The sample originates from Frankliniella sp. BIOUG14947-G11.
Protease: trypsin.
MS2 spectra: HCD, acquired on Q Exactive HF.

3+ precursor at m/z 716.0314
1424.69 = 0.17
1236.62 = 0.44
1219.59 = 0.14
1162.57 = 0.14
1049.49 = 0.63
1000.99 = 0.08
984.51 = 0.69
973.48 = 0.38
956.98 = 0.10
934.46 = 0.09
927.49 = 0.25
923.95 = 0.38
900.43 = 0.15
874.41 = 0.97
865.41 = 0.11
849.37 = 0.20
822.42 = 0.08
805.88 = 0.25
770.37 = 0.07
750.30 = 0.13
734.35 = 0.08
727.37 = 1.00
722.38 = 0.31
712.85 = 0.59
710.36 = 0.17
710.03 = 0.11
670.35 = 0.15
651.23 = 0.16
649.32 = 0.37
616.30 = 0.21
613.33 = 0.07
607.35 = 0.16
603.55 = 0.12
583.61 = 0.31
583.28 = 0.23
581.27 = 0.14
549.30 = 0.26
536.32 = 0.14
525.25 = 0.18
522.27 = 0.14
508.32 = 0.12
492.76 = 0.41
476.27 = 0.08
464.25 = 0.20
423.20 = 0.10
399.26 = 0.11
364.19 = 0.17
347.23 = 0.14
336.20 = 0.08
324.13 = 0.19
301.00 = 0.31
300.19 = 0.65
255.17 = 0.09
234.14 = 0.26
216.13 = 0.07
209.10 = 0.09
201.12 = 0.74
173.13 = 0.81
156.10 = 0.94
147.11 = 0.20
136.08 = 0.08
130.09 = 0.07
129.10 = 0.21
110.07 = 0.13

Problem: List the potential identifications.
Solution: TVVVHADPDDLGK[Lactyl]GGHELSK
Assignment confidence: 90%
Not ruled out: none close

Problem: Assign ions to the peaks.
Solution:
- 727.37: y7
- 874.41: y16^2
- 173.13: a2
- 201.12: b2
- 984.51: y9
- 300.19: b3
- 1049.49: b10
- 712.85: y13^2
- 492.76: y9^2
- 973.48: y18^2
- 923.95: y17^2
- 649.32: y18^3
- 722.38: b7
- 234.14: y2
- 549.30: y10^2
- 805.88: y15^2
- 927.49: y8
- 129.10: y1-H2O
- 616.30: y17^3
- 147.11: y1
- 464.25: y8^2
- 324.13: int(HAD)
- 525.25: b10^2
- 710.36: b13^2
- 1424.69: y13
- 364.19: y7^2
- 607.35: b6
- 670.35: y6
- 900.43: b17^2
- 347.23: y3
- 536.32: b5
- 1219.59: b12
- 1162.57: b11
- 110.07: immonium H
- 508.32: a5
- 710.03: prec-H2O^3
- 399.26: b4
- 865.41: y16-H2O^2
- 956.98: b18^2
- 423.20: int(VHAD)
- 934.46: b9
- 209.10: int(HA)
- 336.20: int(VVH)
- 476.27: y4
- 130.09: y1-NH3
- 613.33: y5
- 770.37: y14^2
- 216.13: y2-H2O